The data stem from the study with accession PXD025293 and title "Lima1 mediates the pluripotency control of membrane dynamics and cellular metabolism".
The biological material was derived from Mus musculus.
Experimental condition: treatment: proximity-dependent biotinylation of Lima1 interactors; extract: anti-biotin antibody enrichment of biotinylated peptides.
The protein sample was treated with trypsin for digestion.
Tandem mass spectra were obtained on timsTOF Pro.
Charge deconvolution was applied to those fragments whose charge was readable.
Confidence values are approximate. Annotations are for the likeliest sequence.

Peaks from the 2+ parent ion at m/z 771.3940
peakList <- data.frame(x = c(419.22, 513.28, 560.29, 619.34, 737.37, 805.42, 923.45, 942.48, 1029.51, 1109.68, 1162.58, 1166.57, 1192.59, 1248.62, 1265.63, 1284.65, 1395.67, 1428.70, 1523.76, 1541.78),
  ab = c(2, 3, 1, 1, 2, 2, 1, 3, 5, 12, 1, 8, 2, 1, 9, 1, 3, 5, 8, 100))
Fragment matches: 419.22 -> y4; 619.34 -> y6; 805.42 -> y7; 942.48 -> y8; 1029.51 -> y9; 1166.57 -> y10; 1265.63 -> y11; 1428.70 -> y12; 513.28 -> b4; 737.37 -> b6; 923.45 -> b7; 1395.67 -> b12; 1248.62 -> y11-NH3; 1192.59 -> b10-H2O; 1541.78 -> prec
Proposed sequence: IYVHSHWTVSGQK - 99%
PTMs: none | Error: -3.4 ppm | Explained intensity: 87% | Bonds covered: 9 of 12 | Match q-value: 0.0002 | Protein: Methionine--tRNA ligase, mitochondrial (Mars2, Q499X9) | Protein's organism: Mus musculus | Measured neutral mass: 1540.773 Da | Residues whose order the peaks leave open: T8-V9, S10-Q12